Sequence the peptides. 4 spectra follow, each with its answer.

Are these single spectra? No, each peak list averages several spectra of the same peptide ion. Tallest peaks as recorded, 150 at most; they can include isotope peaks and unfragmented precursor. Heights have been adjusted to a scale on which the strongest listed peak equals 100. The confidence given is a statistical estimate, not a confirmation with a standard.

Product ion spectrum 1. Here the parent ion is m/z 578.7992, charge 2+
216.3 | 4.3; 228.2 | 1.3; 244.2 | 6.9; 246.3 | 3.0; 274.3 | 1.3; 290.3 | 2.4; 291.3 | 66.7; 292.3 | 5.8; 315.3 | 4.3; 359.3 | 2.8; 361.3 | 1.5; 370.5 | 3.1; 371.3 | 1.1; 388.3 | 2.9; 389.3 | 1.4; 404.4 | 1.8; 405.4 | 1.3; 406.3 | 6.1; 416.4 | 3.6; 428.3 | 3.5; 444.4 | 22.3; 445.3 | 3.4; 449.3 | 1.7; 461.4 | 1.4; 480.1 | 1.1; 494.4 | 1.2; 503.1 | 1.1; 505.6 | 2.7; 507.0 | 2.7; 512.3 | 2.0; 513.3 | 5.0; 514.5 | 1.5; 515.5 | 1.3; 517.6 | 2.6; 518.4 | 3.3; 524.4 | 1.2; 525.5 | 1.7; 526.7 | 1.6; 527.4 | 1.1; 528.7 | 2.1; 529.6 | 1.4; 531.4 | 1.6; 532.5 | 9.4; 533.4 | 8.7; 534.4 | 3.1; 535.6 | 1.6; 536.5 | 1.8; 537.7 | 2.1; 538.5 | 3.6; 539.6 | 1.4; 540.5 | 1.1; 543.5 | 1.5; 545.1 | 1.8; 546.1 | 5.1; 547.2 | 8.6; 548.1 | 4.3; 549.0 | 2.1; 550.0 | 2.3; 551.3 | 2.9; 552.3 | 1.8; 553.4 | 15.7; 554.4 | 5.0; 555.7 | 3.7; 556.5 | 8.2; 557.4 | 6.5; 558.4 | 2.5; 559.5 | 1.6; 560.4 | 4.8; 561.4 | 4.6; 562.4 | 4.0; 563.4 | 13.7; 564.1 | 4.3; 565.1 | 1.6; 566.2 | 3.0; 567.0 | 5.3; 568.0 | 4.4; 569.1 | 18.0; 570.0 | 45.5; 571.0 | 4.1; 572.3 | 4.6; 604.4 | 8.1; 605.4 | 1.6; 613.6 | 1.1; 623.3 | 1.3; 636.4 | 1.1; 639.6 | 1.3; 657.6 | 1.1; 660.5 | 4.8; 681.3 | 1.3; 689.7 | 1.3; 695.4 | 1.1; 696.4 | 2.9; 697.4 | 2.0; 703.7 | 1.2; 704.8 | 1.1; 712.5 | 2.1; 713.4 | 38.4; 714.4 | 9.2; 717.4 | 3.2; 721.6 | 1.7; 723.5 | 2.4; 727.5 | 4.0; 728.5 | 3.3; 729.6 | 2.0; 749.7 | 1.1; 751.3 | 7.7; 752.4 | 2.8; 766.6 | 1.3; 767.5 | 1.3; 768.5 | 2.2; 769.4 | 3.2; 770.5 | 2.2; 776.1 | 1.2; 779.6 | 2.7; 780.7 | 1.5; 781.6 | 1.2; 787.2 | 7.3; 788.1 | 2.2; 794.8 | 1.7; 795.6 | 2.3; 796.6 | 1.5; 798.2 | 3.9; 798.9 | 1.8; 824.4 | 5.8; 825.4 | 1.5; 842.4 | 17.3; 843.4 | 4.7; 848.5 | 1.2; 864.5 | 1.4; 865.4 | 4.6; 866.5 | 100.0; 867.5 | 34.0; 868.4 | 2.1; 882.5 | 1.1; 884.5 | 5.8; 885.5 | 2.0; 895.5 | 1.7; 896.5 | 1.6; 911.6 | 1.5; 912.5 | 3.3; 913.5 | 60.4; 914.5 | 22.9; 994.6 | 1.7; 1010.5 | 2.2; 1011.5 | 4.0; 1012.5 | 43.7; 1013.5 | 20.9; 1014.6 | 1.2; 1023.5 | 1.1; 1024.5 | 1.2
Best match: (+144.10)-VAEC(+57.02)FDK(+144.10) (confidence 99%)
Explained peaks: 216.3 a1, 244.2 b1, 291.3 y1, 315.3 b2, 388.3 y2-H2O, 406.3 y2, 416.4 a3, 444.4 b3, 445.3 b3 M+1, 553.4 y3, 554.4 y3 M+1, 570.0 precursor-H2O^2, 604.4 b4, 605.4 b4 M+1, 696.4 y4-NH3, 713.4 y4, 714.4 y4 M+1, 751.3 b5, 752.4 b5 M+1, 824.4 y5-H2O, 842.4 y5, 843.4 y5 M+1, 866.5 b6, 867.5 b6 M+1, 913.5 y6, 914.5 y6 M+1

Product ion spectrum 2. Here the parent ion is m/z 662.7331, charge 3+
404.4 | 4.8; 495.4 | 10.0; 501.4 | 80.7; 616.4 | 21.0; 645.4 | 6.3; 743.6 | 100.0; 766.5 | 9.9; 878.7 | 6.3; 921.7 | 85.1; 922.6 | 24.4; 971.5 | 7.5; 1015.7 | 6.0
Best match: (+144.10)-AAAEELLEK(+144.10)EIPLK(+144.10) (confidence 90%)
Explained peaks: 404.4 y2, 501.4 y3, 616.4 b5, 743.6 y5 or b11^2, 971.5 b8, 1015.7 y6

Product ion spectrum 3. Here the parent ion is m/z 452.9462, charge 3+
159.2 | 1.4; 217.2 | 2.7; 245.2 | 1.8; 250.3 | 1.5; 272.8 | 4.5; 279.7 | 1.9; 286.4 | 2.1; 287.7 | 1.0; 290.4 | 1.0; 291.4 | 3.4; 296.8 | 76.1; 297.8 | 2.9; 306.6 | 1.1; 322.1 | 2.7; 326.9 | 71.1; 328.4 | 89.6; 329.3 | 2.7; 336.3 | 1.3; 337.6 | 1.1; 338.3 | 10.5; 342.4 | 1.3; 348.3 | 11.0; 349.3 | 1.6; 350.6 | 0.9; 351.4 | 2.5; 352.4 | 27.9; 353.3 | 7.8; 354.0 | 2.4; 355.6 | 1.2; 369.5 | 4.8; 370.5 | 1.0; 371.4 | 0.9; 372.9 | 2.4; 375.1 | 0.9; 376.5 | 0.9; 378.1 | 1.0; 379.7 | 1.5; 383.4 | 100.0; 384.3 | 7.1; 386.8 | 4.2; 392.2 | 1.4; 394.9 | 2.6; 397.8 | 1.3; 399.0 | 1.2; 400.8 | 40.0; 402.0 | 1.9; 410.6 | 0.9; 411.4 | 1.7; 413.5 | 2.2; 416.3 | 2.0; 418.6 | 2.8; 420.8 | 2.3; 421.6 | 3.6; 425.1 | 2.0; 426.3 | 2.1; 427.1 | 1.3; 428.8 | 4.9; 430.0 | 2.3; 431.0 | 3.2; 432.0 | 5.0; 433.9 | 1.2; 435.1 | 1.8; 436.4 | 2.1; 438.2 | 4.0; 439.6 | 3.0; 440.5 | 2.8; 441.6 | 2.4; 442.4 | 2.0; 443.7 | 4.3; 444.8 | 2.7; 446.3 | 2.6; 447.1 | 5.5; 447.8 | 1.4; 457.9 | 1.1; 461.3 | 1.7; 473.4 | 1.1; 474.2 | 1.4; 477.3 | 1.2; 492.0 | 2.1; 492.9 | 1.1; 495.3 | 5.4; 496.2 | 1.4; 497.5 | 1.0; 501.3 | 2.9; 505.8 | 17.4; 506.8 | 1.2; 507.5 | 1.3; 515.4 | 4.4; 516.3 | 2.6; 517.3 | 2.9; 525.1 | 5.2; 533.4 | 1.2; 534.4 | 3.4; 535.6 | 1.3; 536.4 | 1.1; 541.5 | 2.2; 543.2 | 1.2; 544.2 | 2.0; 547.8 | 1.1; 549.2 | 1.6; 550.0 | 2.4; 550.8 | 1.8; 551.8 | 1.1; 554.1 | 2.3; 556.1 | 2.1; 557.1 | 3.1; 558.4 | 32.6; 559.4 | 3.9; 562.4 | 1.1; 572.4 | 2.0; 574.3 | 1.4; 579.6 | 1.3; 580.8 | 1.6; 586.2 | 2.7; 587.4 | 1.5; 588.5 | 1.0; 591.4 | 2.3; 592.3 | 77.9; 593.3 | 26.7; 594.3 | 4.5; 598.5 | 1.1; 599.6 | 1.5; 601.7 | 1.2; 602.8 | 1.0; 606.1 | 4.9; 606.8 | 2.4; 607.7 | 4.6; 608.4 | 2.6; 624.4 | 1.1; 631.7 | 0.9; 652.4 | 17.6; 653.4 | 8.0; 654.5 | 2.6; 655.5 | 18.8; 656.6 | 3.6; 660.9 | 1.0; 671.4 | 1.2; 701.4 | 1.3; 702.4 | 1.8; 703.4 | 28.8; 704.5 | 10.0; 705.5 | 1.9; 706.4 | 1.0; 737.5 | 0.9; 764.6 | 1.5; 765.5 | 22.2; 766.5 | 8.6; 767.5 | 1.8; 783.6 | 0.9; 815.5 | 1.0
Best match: (+144.10)-TGIVHIPFGK(+144.10) (confidence 99%)
Explained peaks: 296.8 y4^2, 326.9 b5^2, 348.3 y2, 352.4 y8^3, 383.4 b6^2, 416.3 b3, 495.3 y3, 496.2 y3 M+1, 505.8 b8^2, 515.4 b4, 592.3 y4, 593.3 y4 M+1, 652.4 b5, 653.4 b5 M+1, 765.5 b6, 766.5 b6 M+1

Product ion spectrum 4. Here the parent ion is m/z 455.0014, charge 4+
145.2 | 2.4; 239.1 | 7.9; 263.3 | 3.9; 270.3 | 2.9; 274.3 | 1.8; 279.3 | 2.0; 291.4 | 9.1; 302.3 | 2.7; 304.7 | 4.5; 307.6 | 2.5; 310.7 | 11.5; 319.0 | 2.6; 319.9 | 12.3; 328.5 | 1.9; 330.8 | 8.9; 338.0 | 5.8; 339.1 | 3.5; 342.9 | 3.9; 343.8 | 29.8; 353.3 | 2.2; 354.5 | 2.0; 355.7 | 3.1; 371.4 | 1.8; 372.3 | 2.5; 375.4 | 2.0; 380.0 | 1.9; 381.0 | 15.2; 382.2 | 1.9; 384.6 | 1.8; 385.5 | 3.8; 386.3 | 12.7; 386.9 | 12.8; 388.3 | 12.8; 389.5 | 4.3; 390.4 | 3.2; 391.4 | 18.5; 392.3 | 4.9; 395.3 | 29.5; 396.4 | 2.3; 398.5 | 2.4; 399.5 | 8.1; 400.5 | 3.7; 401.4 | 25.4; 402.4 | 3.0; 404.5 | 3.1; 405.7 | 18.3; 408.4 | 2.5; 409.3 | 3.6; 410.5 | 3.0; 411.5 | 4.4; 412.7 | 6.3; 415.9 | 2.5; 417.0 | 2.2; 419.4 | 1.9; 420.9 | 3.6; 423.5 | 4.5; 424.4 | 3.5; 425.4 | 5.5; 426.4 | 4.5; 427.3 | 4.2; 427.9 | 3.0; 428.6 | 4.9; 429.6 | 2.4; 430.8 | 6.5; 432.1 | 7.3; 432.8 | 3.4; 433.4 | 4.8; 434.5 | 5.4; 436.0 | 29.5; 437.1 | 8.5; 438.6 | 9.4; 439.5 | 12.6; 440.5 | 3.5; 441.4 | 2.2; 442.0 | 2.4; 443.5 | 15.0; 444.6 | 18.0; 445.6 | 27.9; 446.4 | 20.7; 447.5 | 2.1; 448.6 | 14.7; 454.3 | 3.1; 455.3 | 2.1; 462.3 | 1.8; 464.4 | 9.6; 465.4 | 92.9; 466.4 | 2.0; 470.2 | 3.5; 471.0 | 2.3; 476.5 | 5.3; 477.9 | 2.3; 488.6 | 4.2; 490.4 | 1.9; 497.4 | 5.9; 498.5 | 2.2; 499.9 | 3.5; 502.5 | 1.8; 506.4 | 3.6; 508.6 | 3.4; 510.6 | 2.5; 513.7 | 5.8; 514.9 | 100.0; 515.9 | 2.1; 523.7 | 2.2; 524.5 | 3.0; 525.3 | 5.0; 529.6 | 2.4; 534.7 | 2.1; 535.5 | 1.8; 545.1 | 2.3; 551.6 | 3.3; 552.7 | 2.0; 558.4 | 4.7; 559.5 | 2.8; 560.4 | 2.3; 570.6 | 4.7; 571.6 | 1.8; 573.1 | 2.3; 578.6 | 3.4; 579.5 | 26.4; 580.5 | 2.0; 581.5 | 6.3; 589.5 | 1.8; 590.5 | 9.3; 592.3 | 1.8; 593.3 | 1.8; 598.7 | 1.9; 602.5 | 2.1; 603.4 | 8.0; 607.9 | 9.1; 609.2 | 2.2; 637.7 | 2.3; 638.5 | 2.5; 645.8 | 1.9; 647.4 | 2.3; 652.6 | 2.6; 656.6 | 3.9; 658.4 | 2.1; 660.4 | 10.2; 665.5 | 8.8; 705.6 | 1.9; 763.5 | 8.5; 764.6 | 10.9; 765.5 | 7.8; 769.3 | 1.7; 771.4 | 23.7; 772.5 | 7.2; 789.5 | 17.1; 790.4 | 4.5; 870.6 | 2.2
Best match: (+144.10)-VFPN(+0.98)GEVQYLHPK(+144.10) (confidence 99%)
Explained peaks: 291.4 y1, 319.9 y4^2, 343.8 y7^3, 386.3 b6-H2O^2, 388.3 y2, 389.5 y2 M+1, 391.4 b2, 392.3 b2 M+1, 395.3 b6^2, 401.4 y5^2, 436.0 b7-H2O^2, 465.4 y6^2, 514.9 y7^2, 579.5 y8^2, 590.5 b9^2, 603.4 b4, 607.9 y9^2, 638.5 y4, 660.4 b5, 665.5 y10^2, 771.4 b6-H2O, 772.5 b6-H2O M+1, 789.5 b6, 790.4 b6 M+1

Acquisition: Taxonomy: Arabidopsis thaliana. Note that fragmentation was by CID. Fragment masses are of low resolution, good to about 0.5 m/z.